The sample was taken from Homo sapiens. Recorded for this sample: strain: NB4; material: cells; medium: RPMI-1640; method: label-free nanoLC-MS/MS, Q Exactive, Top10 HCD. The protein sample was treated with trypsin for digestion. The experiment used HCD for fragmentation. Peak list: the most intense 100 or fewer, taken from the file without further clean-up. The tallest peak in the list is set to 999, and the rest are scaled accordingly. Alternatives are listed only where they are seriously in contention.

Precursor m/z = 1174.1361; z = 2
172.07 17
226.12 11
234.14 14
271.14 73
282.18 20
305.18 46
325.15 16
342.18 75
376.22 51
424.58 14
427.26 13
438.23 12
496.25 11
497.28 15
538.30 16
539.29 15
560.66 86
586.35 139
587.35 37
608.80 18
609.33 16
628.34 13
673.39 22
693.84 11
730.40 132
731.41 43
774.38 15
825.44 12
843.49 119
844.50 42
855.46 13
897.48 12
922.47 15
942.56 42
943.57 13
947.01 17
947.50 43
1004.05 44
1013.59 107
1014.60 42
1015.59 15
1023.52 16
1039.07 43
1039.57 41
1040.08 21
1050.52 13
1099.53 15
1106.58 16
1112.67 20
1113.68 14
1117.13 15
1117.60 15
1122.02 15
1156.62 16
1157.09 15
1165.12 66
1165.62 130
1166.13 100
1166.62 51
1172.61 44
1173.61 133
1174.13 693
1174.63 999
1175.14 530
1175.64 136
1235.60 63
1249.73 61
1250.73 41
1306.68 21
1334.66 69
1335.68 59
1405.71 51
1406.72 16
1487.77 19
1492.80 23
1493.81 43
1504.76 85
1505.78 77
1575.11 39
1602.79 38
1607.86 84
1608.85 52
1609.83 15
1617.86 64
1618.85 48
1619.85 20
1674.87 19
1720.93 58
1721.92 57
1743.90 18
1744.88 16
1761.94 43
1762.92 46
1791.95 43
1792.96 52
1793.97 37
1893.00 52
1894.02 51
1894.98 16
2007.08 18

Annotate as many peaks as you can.
234.14,y2 +SK
305.18,y3 +A
376.22,y4 +A
586.35,y6 +PL
673.39,y7 +S
730.40,y8 +G
843.49,y9 +L
942.56,y10 +V
1013.59,y11 +A
1112.67,y12 +V
1249.73,y13 +H
1492.80,y15 +QD
1607.86,y16 +D
1720.93,y17 +L
1791.95,y18 +A
1893.00,y19 +T
947.01,y19++
1039.07,y21++ +AL
1117.13,y23++ +GV
172.07,b2 +NG
271.14,b3 +V
342.18,b4 +A
855.46,b9
1235.60,b12 +QDH
1334.66,b13 +V
1405.71,b14 +A
1504.76,b15 +V
1617.86,b16 +L
1674.87,b17 +G
1761.94,b18 +S
325.15,b4-NH3
438.23,b5-NH3
538.30,b6-H2O
539.29,b6-NH3
609.33,b7-H2O
1743.90,b18-H2O
1744.88,b18-NH3
1306.68,a13
1165.12,precursor-H2O++
1165.62,precursor-NH3++
1174.13,precursor++
282.18,int(PLA)
587.35,y6 isotope
731.41,y8 isotope
844.50,y9 isotope
943.57,y10 isotope
1014.60,y11 isotope
1039.57,y21++ isotope
1040.08,y21++ 2nd isotope
1113.68,y12 isotope
1166.13,precursor-NH3++ isotope
1166.62,precursor-NH3++ 2nd isotope
1174.63,precursor++ isotope
1175.14,precursor++ 2nd isotope
1175.64,precursor++ 3rd isotope
1250.73,y13 isotope
1335.68,b13 isotope
1406.72,b14 isotope
1792.96,y18 isotope
1793.97,y18 2nd isotope
1894.02,y19 isotope

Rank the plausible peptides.
NGVALTALDQDHVAVLGSPLAASK (0.99)

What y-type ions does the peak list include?
y2, y3, y4, y6, y7, y8, y9, y10, y11, y12, y13, y15, y16, y17, y18, y19, y21 and y23.

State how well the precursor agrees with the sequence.
The expected m/z is 1174.1344, making the error +1.4 ppm.

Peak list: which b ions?
b2, b3, b4, b9, b12, b13, b14, b15, b16, b17 and b18.

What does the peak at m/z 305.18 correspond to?
At m/z 305.18 the ion is y3, which denotes the last 3 residues (ASK), charge 1+.